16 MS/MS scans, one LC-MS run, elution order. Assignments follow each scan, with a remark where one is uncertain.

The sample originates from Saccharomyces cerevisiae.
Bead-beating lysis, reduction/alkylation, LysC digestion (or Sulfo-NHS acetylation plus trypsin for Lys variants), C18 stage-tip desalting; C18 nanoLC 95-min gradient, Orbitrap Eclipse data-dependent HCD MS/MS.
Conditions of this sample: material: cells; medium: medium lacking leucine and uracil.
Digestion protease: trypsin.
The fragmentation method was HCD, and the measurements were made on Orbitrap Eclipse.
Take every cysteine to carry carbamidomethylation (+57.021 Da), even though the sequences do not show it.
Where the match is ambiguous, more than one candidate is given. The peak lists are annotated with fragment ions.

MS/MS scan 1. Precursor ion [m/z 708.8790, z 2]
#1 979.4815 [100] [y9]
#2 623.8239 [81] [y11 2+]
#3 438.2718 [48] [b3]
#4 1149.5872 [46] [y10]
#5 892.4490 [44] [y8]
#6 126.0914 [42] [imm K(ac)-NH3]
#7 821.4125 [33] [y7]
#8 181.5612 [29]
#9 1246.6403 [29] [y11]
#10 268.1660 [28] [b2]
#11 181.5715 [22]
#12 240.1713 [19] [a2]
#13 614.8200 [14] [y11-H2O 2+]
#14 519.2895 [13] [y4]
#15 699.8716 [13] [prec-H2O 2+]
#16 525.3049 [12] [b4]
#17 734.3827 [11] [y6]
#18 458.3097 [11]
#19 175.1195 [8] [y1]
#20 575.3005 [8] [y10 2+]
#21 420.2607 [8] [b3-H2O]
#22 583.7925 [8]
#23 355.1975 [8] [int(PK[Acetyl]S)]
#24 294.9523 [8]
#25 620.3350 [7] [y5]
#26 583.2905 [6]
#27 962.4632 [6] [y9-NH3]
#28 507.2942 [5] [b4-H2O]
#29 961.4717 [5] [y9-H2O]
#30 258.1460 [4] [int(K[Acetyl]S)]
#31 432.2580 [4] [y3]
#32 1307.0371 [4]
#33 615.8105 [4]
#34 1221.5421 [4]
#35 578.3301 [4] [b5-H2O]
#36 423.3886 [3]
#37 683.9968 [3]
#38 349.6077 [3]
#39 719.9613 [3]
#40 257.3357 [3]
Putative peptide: K[Acetyl]PK[Acetyl]SASNTSSK[Acetyl]R
Posterior probability: 0.90
Alternatives: none
Bonds covered: 10 of 11
Neutral mass: 1415.743 Da

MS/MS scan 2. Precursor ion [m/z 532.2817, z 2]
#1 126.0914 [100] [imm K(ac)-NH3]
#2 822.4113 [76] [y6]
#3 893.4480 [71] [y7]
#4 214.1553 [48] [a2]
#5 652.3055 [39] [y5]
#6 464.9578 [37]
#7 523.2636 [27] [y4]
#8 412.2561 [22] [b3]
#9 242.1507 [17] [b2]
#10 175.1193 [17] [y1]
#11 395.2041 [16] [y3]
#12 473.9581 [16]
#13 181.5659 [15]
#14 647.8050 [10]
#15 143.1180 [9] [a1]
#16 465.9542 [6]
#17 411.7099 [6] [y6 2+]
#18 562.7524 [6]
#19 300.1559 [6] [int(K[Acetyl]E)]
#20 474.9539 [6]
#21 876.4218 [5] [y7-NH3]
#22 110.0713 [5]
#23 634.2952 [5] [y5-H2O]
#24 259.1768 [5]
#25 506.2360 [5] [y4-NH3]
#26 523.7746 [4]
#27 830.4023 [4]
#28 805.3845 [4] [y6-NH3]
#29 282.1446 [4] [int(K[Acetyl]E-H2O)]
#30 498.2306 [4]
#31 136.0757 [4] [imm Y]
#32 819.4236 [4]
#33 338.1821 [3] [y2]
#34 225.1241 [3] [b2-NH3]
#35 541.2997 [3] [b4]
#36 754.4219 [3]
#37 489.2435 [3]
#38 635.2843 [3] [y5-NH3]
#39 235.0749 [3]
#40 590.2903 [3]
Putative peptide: K[Acetyl]AK[Acetyl]EQGYR
Posterior probability: 0.90
Alternatives: none
Bonds covered: 7 of 7
Neutral mass: 1062.549 Da

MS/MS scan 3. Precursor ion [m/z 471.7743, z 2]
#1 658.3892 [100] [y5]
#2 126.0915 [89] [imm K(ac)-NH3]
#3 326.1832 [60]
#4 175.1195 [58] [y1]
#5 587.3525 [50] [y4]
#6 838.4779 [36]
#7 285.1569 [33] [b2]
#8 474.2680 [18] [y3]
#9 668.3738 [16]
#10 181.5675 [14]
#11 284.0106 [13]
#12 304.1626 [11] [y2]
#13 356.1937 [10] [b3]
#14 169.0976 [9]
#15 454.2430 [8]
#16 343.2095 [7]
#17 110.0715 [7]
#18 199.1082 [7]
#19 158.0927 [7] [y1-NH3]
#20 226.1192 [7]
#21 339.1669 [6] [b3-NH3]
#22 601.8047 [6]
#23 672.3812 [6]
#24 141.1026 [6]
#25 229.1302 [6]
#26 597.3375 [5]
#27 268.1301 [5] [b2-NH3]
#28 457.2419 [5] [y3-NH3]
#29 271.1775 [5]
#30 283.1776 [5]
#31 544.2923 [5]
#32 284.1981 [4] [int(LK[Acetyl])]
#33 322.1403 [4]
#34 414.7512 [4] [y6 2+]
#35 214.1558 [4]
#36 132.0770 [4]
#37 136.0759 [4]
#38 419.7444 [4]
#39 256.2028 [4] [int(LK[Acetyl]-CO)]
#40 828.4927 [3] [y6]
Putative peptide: NK[Acetyl]ALK[Acetyl]ER
Posterior probability: 0.90
Alternatives: none
Bonds covered: 6 of 6
Neutral mass: 941.534 Da

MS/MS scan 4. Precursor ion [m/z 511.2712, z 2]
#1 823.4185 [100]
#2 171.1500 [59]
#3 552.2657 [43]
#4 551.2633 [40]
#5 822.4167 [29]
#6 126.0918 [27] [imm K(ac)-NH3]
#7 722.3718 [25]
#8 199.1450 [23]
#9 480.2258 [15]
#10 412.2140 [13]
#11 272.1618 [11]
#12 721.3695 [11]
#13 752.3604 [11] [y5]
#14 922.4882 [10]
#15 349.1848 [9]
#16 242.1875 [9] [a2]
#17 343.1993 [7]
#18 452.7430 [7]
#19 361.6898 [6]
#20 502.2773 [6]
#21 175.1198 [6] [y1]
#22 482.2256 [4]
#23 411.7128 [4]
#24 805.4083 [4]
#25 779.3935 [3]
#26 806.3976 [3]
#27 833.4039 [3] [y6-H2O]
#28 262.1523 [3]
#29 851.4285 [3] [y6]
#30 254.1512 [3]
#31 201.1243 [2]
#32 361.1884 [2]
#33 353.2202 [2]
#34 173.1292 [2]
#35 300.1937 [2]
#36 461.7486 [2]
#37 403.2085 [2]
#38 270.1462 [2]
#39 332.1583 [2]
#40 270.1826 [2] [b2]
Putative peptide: K[Acetyl]VYDK[Acetyl]ER
Posterior probability: 0.30
Alternatives: none
Neutral mass: 1020.528 Da

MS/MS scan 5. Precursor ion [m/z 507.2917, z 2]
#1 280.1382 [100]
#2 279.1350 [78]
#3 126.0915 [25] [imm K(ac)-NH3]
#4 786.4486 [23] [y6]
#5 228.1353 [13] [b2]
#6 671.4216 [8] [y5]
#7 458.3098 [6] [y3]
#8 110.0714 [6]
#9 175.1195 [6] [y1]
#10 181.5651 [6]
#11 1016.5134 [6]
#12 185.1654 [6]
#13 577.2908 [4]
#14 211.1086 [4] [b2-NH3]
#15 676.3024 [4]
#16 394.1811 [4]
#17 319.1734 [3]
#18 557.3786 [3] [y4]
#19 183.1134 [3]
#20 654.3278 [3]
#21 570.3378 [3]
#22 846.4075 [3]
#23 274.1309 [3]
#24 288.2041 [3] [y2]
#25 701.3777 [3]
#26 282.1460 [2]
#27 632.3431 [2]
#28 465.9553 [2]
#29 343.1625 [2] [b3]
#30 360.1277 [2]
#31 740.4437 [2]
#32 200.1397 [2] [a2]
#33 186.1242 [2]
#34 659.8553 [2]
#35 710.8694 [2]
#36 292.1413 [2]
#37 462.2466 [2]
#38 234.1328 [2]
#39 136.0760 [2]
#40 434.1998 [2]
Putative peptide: GK[Acetyl]DNVK[Acetyl]IR
Posterior probability: 0.90
Alternatives: none
Bonds covered: 6 of 7
Neutral mass: 1012.569 Da

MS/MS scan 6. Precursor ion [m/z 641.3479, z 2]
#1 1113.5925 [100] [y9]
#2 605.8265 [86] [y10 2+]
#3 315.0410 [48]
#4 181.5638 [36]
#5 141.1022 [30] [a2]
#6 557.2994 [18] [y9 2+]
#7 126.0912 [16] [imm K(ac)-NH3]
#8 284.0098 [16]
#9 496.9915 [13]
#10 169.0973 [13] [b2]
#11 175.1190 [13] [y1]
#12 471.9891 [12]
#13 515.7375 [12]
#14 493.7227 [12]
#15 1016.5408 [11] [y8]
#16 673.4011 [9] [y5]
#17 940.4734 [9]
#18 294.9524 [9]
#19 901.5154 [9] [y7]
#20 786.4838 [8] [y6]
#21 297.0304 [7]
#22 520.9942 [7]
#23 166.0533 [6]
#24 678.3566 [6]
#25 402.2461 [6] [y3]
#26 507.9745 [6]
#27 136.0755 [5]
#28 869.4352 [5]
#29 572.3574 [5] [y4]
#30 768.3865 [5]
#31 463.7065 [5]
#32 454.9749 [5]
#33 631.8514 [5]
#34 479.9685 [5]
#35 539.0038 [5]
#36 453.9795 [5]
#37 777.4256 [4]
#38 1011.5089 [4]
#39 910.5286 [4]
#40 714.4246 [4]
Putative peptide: APPDDLTK[Acetyl]GK[Acetyl]R
Posterior probability: 0.90
Alternatives: none
Bonds covered: 9 of 10
Neutral mass: 1280.681 Da

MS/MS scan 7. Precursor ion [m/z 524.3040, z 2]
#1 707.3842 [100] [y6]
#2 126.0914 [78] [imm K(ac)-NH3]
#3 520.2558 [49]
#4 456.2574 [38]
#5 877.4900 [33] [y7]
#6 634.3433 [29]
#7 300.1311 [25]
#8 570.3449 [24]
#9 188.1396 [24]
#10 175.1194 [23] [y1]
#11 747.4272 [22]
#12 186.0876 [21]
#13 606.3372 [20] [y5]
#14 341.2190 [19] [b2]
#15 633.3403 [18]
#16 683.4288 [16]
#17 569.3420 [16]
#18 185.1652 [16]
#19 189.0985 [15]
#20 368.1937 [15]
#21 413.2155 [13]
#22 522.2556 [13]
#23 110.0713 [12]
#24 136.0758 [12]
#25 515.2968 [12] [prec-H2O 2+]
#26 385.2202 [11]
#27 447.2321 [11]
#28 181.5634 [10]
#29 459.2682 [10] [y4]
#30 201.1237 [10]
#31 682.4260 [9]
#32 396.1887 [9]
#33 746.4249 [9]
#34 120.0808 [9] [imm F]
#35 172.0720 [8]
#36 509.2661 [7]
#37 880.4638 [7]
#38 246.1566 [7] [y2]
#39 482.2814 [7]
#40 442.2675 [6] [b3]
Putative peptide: K[Acetyl]K[Acetyl]TFNVAR
Posterior probability: 0.90
Alternatives: none
Bonds covered: 6 of 7
Neutral mass: 1046.593 Da

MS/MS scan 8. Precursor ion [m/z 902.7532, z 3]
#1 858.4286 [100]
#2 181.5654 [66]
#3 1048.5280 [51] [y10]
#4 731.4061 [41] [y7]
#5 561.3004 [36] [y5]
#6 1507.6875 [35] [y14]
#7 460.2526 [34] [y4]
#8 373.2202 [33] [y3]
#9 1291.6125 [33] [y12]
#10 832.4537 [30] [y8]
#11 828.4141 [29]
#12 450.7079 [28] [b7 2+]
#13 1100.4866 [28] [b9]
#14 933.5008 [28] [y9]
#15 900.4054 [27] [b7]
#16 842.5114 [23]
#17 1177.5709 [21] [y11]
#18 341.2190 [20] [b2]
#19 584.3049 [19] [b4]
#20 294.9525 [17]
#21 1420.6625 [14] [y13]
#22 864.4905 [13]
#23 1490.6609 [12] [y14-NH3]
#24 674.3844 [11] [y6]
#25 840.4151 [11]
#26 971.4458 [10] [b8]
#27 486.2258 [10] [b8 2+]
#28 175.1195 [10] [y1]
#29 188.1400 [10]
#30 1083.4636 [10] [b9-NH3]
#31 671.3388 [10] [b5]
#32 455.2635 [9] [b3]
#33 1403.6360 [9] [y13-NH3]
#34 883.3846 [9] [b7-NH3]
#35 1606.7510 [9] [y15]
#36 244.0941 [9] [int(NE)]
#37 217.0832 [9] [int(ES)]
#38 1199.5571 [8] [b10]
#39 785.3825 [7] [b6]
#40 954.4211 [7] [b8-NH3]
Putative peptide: K[Acetyl]K[Acetyl]NESNDAEVSENEDTTGLTSPTR
Posterior probability: 0.65
Alternatives: [Acetyl]-KK[Acetyl]NESNDAEVSENEDTTGLTSPTR, 0.25
Positional isomers that this scan does not fully resolve.
Neutral mass: 2705.238 Da

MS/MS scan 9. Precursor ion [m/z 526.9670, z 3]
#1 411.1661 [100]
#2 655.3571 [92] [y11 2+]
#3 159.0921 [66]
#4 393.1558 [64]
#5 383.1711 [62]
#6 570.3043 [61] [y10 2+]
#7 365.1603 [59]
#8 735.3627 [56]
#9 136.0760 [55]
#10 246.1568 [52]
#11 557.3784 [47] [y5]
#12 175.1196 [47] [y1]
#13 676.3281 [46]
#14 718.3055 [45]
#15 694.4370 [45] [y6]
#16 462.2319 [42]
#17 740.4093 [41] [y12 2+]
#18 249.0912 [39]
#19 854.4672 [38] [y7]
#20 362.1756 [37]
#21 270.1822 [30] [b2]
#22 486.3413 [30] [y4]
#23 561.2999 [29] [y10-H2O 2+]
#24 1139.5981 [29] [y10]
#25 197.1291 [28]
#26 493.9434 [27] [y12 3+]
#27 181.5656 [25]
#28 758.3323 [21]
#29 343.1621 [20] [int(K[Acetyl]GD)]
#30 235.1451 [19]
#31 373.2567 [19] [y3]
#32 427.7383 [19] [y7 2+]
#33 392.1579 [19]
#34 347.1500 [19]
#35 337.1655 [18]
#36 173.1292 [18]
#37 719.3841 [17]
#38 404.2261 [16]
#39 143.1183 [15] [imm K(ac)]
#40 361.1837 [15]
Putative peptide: VK[Acetyl]K[Acetyl]GDICHAIVVR
Posterior probability: 0.90
Alternatives: none
Bonds covered: 9 of 12
Neutral mass: 1577.879 Da

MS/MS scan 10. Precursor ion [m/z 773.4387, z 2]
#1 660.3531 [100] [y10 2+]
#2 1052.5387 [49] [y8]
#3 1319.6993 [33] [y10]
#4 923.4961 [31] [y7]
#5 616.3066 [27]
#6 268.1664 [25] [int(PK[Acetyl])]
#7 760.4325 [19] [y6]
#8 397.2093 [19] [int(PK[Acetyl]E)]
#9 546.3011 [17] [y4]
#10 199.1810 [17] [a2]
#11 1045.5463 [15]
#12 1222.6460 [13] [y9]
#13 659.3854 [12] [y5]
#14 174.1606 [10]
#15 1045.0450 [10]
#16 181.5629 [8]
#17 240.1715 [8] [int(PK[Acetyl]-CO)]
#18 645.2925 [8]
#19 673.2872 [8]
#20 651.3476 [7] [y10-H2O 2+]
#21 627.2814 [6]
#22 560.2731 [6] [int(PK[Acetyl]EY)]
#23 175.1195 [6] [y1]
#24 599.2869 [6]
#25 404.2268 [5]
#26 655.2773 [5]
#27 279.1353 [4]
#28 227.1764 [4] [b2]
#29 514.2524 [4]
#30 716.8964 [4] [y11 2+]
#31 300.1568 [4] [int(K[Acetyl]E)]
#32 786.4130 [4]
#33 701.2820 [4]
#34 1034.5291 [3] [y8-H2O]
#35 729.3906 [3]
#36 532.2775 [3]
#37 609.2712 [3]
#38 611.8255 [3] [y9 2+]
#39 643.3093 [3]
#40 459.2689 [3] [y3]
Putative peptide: ILPK[Acetyl]EYTISNK[Acetyl]R
Posterior probability: 0.90
Alternatives: none
Bonds covered: 10 of 11
Neutral mass: 1544.863 Da

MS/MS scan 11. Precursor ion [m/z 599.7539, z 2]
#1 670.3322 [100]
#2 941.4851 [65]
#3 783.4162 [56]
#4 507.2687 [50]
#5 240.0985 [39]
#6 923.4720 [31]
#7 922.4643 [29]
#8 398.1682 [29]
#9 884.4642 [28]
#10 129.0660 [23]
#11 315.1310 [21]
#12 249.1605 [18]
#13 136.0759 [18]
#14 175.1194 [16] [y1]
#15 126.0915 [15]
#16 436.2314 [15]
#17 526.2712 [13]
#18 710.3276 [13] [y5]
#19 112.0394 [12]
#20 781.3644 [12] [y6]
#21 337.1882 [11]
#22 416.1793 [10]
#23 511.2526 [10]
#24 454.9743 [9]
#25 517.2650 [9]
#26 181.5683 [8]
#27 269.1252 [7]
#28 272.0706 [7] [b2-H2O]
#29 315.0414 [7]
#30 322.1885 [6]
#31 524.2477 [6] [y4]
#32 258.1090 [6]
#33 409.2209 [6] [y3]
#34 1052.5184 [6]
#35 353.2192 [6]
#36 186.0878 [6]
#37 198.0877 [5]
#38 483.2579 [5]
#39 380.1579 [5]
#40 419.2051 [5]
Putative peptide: [Acetyl]-SCQAWDFSR
Posterior probability: 0.40
Alternatives: none
Neutral mass: 1197.493 Da

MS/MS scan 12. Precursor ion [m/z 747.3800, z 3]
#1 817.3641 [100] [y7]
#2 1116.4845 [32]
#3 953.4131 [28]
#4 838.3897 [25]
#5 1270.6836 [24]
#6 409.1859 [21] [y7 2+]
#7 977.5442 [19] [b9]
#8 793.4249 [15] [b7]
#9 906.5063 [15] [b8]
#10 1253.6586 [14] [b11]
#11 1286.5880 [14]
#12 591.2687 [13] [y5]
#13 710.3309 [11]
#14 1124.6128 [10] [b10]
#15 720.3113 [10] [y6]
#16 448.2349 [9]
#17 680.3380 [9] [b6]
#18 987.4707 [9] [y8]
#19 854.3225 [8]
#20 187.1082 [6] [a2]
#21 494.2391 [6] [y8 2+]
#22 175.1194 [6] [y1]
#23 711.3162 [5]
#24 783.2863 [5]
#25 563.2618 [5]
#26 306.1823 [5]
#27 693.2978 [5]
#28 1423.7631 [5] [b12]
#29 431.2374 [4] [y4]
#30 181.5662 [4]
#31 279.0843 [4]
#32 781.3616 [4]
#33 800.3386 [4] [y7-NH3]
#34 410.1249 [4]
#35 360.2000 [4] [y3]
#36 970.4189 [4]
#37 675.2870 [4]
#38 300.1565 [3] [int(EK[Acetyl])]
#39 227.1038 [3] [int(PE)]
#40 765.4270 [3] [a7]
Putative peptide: DVSK[Acetyl]AHLLAFEK[Acetyl]PECAGQR
Posterior probability: 0.90
Alternatives: none
Bonds covered: 12 of 18
Neutral mass: 2239.118 Da

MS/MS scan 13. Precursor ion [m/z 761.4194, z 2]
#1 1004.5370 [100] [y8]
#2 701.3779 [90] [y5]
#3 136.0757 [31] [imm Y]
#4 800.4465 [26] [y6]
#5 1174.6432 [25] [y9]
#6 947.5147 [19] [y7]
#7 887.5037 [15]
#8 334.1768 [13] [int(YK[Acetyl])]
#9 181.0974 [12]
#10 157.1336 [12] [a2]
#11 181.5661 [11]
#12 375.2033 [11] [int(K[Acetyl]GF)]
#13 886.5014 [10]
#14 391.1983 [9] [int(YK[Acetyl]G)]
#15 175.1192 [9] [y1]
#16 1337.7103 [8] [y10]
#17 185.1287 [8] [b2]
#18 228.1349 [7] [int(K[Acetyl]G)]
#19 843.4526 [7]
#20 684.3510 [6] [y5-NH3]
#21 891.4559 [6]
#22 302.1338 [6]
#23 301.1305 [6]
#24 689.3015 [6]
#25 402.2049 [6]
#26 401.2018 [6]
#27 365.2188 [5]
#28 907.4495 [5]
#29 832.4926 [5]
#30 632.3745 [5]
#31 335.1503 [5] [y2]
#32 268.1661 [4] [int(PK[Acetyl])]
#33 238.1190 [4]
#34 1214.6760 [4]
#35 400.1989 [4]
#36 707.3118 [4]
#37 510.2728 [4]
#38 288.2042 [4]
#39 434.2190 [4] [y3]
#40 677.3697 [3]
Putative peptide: ALYK[Acetyl]GFVPK[Acetyl]VCR
Posterior probability: 0.90
Alternatives: none
Bonds covered: 9 of 11
Neutral mass: 1520.824 Da

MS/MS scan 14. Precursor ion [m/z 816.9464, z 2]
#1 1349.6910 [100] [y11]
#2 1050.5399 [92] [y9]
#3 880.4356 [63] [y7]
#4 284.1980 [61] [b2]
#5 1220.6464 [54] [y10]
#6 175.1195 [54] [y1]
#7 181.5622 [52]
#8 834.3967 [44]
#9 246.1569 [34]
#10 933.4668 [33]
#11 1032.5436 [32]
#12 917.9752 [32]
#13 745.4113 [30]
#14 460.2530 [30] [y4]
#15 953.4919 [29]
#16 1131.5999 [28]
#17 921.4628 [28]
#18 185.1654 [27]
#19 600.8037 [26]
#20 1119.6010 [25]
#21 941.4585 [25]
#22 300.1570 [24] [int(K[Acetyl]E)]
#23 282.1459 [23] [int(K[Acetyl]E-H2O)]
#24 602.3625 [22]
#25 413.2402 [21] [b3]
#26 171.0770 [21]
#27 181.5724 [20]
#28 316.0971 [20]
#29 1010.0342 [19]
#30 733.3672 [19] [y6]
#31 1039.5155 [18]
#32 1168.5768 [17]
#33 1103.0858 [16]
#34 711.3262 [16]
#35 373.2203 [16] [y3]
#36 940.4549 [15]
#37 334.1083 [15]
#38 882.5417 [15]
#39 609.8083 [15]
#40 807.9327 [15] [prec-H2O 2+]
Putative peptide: LK[Acetyl]EK[Acetyl]GIFCISPTR
Posterior probability: 0.90
Alternatives: none
Bonds covered: 8 of 12
Neutral mass: 1631.878 Da

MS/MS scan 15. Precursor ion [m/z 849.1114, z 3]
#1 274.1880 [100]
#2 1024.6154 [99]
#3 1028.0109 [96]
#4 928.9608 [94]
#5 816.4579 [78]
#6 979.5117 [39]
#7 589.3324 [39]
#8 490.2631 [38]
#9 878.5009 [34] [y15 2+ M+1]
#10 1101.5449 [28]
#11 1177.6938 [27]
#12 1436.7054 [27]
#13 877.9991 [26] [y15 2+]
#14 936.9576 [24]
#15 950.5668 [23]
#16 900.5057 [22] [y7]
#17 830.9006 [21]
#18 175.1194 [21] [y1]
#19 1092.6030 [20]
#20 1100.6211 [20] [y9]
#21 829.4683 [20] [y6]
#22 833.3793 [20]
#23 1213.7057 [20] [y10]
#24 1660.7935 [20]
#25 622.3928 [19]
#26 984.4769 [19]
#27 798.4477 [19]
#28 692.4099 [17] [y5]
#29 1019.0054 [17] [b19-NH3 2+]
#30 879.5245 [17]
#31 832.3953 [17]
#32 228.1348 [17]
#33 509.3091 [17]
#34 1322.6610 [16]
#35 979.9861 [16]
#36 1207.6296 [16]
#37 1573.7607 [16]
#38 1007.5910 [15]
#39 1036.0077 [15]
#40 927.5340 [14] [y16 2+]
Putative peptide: LSNDDM[Oxidation]VTNK[Acetyl]GVLTVAHSIFK[Acetyl]R
Posterior probability: 0.35
Alternatives: none
Neutral mass: 2544.312 Da

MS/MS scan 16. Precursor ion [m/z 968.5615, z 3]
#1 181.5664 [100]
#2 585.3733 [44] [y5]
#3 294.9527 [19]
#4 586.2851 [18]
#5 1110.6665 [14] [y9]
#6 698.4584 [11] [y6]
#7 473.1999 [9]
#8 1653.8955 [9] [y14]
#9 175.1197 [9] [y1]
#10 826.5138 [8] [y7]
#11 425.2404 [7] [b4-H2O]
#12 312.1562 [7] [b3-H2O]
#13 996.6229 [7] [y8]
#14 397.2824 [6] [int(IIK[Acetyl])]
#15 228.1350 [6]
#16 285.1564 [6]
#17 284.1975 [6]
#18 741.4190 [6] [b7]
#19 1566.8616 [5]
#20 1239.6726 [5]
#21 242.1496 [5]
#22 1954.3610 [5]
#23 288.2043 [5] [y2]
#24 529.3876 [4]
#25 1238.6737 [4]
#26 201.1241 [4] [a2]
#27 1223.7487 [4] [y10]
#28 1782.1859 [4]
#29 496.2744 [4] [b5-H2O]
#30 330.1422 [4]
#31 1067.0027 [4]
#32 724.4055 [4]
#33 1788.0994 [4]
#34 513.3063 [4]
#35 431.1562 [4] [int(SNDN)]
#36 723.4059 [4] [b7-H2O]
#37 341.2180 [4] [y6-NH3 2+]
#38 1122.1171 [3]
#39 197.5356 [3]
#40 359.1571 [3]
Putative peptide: EVTIANIIK[Acetyl]LISNDNINK[Acetyl]QLPTVLR
Posterior probability: 0.40
Alternatives: none
Neutral mass: 2902.663 Da